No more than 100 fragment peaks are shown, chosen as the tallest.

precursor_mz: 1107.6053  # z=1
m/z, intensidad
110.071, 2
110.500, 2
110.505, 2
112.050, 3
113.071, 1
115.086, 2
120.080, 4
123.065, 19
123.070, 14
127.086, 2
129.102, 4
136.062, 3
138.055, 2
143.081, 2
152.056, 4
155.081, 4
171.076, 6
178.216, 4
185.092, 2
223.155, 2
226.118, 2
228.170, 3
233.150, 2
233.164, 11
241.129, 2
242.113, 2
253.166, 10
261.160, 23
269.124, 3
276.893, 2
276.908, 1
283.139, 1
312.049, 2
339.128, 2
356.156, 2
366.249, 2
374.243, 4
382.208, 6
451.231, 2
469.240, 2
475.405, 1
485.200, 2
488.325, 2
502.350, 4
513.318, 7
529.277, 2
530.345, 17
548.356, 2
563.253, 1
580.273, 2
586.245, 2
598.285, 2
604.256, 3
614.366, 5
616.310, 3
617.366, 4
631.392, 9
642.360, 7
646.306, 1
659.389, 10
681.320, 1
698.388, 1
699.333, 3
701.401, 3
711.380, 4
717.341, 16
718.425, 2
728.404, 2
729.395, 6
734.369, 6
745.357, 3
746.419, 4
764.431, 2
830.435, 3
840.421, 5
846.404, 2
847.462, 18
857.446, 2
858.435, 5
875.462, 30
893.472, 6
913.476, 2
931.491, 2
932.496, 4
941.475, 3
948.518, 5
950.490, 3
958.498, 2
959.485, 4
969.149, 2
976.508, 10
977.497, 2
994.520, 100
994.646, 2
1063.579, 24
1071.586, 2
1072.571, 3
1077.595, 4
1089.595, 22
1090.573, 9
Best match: FLIRESETL
How sure: secure
Formula: C50H82N12O16
Backbone bonds with an ion: 7 of 8
Protein match: Tyrosine-protein kinase Lyn (LYN, P07948)
Organism: Homo sapiens
Order taken from the database: F1-L2
Peak labels: 120.080: imm. F, 233.150: y2, 233.164: a2, 261.160: b2, 374.243: b3, 502.350: a4, 513.318: b4-NH3, 530.345: b4, 631.392: a5, 642.360: b5-NH3, 659.389: b5, 717.341: y6-NH3, 718.425: a6, 728.404: b6-H2O, 729.395: b6-NH3, 734.369: y6, 746.419: b6, 847.462: a7, 857.446: b7-H2O, 858.435: b7-NH3, 875.462: b7, 948.518: a8, 958.498: b8-H2O, 959.485: b8-NH3, 976.508: b8, 1089.595: precursor-H2O, 1090.573: precursor-NH3

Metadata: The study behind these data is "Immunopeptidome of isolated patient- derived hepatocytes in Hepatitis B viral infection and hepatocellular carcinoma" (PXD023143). The sample material stems from Homo sapiens. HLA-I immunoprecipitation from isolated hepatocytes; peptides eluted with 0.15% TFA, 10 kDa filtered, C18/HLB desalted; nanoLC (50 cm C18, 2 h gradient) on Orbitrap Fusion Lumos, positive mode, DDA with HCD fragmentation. Sample conditions: extract: HLA-I bound peptides (immunoprecipitation). Take into account that no protease digestion was applied to these peptides. Fragment spectra were generated by HCD and measured on Orbitrap Fusion Lumos.